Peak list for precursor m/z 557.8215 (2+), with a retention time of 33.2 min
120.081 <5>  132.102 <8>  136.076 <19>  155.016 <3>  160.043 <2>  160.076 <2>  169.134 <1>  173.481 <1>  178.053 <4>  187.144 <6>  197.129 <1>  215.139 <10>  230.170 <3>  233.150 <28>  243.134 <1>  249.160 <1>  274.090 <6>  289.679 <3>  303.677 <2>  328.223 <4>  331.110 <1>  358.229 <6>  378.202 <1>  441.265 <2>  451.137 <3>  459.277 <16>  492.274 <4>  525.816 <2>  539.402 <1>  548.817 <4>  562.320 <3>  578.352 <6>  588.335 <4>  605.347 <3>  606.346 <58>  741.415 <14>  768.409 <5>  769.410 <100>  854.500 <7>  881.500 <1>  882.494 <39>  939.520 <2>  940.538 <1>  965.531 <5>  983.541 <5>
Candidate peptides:
#1 (+229.16)-QTFYLTL: confident
Elemental formula: C51[13C]4H84N9[15N]O14
Precursor mass error: +1.0 ppm
Bonds covered: 6 of 6
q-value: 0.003
Observed mass: 1113.628 Da
Specificity: one end was not made by the enzyme
Peaks accounted for: 120.081 Imm-F; 132.102 y1; 136.076 Imm-Y; 215.139 y2-H2O; 230.170 tag ion; 233.150 y2; 328.223 y3-H2O; 358.229 b1; 378.202 internal YLT; 441.265 b2-H2O; 459.277 b2; 548.817 prec-H2O++; 578.352 a3; 588.335 b3-H2O; 606.346 b3; 741.415 a4; 769.410 b4; 854.500 a5; 882.494 b5; 965.531 b6-H2O; 983.541 b6

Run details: Material from Chlamydomonas reinhardtii was analysed. Sample details: material: extracellular vesicles from culture medium. Enzyme: trypsin. Instrument and fragmentation method: Orbitrap Fusion, HCD.